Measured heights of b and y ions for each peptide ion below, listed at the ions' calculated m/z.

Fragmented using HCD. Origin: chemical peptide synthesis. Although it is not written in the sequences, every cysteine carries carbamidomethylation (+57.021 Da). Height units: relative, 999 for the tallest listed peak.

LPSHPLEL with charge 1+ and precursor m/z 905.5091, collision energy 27
211.144	110	b2+
261.145	42	y2+
435.235	999	b4+
471.281	420	y4+
532.288	98	b5+
608.340	203	y5+
645.372	176	b6+
695.372	133	y6+
774.414	361	b7+
792.425	370	y7+

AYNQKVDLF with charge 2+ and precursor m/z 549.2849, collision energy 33
166.086	999	y1+
235.108	314	b2+
279.170	142	y2+
349.151	84	b3+
410.203	25	b7++
477.209	107	b4+
605.304	40	b5+
621.361	218	y5+
704.373	119	b6+
749.419	107	y6+
819.400	504	b7+
863.462	323	y7+
932.484	118	b8+

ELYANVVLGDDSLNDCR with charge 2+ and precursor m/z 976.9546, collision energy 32
175.119	64	y1+
243.134	300	b2+
335.150	730	y2+
406.197	165	b3+
450.177	57	y3+
477.234	67	b4+
564.219	92	y4+
591.277	103	b5+
677.304	53	y5+
690.346	210	b6+
764.336	416	y6+
789.414	59	b7+
879.362	263	y7+
902.498	18	b8+
912.433	5	y16++
994.389	132	y8+
1051.411	999	y9+
1164.495	870	y10+
1263.563	776	y11+
1362.632	155	y12+
1476.675	170	y13+
1547.712	95	y14+
1710.775	20	y15+

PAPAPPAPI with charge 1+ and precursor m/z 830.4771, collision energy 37
132.102	3	y1+
169.097	291	b2+
229.155	397	y2+
266.150	665	b3+
300.192	49	y3+
337.187	148	b4+
397.245	109	y4+
434.240	134	b5+
494.297	999	y5+
531.293	13	b6+
565.334	8	y6+
602.330	33	b7+
662.387	14	y7+
733.424	5	y8+